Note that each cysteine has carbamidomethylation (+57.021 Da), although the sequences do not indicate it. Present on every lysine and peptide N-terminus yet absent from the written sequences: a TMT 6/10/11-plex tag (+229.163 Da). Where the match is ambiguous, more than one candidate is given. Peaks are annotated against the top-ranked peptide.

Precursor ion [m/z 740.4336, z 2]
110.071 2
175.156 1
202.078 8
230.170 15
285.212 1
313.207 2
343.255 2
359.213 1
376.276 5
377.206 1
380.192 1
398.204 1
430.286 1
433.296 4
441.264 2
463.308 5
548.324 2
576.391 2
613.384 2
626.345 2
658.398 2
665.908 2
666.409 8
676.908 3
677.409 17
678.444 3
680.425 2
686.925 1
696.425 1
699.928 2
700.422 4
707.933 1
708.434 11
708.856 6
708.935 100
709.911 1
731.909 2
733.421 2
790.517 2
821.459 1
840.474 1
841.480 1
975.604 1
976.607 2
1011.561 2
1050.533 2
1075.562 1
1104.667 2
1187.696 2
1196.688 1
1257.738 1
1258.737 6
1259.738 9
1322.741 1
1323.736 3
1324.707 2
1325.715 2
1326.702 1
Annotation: 230.170 = intact tag; 376.276 = y(1); 377.206 = b(1); 441.264 = b(2)-CH4SO; 463.308 = y(2); 576.391 = y(3); 626.345 = b(4)-CH4SO; 708.434 = parent-CH4SO++; 790.517 = y(5); 840.474 = b(6)-CH4SO; 841.480 = b(6)-CH4SO isotope; 975.604 = y(7)
Suggested sequence: M(ox)QGQITLSK (90%)
Mods: oxidation on M1
Formula: C58[13C]8H116N14[15N]2O19S
Intensity explained: 18%
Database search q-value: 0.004
Residues the ladder does not order: G3-Q4, I5-T6

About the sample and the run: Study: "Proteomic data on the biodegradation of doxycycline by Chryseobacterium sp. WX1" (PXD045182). The sample was obtained from Chryseobacterium sp. P567. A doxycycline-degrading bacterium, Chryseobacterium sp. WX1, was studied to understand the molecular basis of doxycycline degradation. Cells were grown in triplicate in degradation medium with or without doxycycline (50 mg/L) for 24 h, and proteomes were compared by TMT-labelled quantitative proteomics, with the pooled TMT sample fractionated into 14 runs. Sample details: strain: WX1; material: cells; time: 24 h; medium: doxycycline degradation medium. The peptides result from digestion with trypsin. The instrument was Orbitrap Exploris 480, and the fragmentation method was HCD.